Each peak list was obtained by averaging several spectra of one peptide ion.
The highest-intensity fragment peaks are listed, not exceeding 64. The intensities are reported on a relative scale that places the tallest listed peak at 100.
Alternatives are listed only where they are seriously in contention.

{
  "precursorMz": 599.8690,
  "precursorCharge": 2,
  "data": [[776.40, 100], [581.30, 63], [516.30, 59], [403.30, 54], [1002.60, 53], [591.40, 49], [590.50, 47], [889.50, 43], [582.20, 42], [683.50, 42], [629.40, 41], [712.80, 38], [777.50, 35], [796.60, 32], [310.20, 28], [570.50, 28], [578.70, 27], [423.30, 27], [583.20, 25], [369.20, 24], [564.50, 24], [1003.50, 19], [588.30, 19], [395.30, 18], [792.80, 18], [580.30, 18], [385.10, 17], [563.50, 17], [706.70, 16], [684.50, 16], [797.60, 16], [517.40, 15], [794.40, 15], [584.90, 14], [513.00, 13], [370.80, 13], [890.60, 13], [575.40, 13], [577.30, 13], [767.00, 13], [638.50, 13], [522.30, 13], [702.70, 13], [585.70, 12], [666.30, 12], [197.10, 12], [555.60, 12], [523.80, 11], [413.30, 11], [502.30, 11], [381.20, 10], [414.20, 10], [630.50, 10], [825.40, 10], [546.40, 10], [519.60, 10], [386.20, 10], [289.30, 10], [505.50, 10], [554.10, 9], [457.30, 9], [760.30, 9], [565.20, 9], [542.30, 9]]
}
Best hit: PVLIFLLNNR, probability 99%
Mods: none; Molecular formula: C57H95N15O13; Share of listed intensity explained: 47%; Cleavages seen: 7 of 9; Protein match: Probable pyruvate decarboxylase Pdc101 (pdc101, Q92345); Location: 465-474; Protein's organism: Schizosaccharomyces pombe; Residues whose order the peaks leave open: P1-V2, N9-R10
Marked peaks: 289.30 y2, 403.30 y3, 516.30 y4, 629.40 y5, 776.40 y6, 889.50 y7, 1002.60 y8, 197.10 b2, 310.20 b3, 423.30 b4, 570.50 b5, 683.50 b6, 796.60 b7, 395.30 a4, 517.40 y4 13C, 630.50 y5 13C, 684.50 b6 13C, 777.50 y6 13C, 797.60 b7 13C, 890.60 y7 13C, 1003.50 y8 13C

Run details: Material from Schizosaccharomyces pombe was analysed. Precursors were fragmented using CID. Fragment m/z values are accurate only to about 0.5.